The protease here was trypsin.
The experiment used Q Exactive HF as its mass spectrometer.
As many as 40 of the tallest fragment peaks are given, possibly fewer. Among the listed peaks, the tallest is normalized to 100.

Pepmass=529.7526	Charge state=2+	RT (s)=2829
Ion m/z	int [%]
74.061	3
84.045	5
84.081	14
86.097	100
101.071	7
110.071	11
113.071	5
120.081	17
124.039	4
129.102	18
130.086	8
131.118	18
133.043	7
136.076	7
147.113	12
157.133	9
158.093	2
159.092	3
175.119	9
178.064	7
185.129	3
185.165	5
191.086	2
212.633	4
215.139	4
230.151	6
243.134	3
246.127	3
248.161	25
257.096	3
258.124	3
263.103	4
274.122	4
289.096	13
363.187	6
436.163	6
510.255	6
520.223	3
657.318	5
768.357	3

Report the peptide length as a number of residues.
It has 8 residues.

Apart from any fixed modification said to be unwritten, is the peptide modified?
Yes. Modification entry: carbamidomethylation on C2.

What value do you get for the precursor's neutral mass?
1057.491 Da, where the mass equals 2 times (m/z − 1.00728).

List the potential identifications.
IC(+57.02)QFFDTK (0.99)

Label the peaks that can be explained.
147.11  y1
248.16  y2
363.19  y3
510.26  y4
657.32  y5
274.12  b2
129.10  y1-H2O
130.09  y1-NH3
230.15  y2-H2O
768.36  y6-NH3
246.13  a2
263.10  int. FD
289.10  int. C(+57.02)Q
436.16  int. C(+57.02)QF
74.06  imm(T)
84.05  imm(Q-NH3)
84.08  imm(K-NH3)
86.10  imm(L/I)
101.07  imm(Q)
120.08  imm(F)
133.04  imm(C(cam))